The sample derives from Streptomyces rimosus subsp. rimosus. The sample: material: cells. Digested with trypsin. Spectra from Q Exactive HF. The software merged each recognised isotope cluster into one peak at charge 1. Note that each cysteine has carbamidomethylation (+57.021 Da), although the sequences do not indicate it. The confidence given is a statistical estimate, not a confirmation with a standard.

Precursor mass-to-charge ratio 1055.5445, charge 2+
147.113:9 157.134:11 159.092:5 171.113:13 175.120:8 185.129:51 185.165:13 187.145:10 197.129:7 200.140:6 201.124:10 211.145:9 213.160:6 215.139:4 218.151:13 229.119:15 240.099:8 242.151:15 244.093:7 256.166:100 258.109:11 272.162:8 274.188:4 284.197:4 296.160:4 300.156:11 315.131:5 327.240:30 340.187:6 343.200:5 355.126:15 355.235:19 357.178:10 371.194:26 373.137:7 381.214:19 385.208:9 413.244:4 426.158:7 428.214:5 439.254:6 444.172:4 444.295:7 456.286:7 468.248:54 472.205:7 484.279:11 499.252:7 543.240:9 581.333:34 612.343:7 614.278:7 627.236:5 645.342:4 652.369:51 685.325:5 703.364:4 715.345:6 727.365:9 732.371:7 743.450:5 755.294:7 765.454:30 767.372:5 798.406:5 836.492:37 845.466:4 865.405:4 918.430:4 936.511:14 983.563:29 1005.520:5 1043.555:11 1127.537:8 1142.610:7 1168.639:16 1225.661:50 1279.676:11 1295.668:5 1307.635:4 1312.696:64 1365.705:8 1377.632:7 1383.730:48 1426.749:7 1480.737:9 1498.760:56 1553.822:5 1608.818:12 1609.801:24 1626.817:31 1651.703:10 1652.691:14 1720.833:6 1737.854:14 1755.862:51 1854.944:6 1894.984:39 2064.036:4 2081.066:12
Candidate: IAAVEQDASGNAFALALSYAK - 0.99
Modified residues: none
Chemical formula: C94H148N24O31
Monoisotopic mass: 2109.0742 Da
Error: +0.1 ppm
Cleavages seen: 18 of 20
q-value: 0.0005
From protein: Ketol-acid reductoisomerase (NADP(+)) (ilvC, A0ABY3YYL1)
Organism: Streptomyces rimosus
Neutral mass: 2109.074 Da
Order not shown by the fragments: I1-A2, N11-A12
Annotated peaks:
y1 147.113
y2 218.151
y3 381.214
y4 468.248
y5 581.333
y6 652.369
y7 765.454
y8 836.492
y9 983.563
y11 1168.639
y12 1225.661
y13 1312.696
y14 1383.730
y15 1498.760
y16 1626.817
y17 1755.862
y18 1854.944
b2 185.129
b3 256.166
b4 355.235
b5 484.279
b6 612.343
b7 727.365
b8 798.406
b12 1127.537
y2-H2O 200.140
y2-NH3 201.124
y13-NH3 1295.668
y15-H2O 1480.737
y16-H2O 1608.818
y16-NH3 1609.801
y17-H2O 1737.854
a2 157.134
a4 327.240
a5 456.286
int(AV) 171.113
int(VE) 229.119
int(EQ-H2O) 240.099
int(AAV) 242.151
int(QD) 244.093
int(EQ) 258.109
int(ALS) 272.162
int(AVE) 300.156
int(QDA) 315.131
int(EQD-H2O) 355.126
int(VEQ) 357.178
int(AAVE) 371.194
int(EQD) 373.137
int(AVEQ) 428.214
int(EQDA) 444.172
int(VEQD) 472.205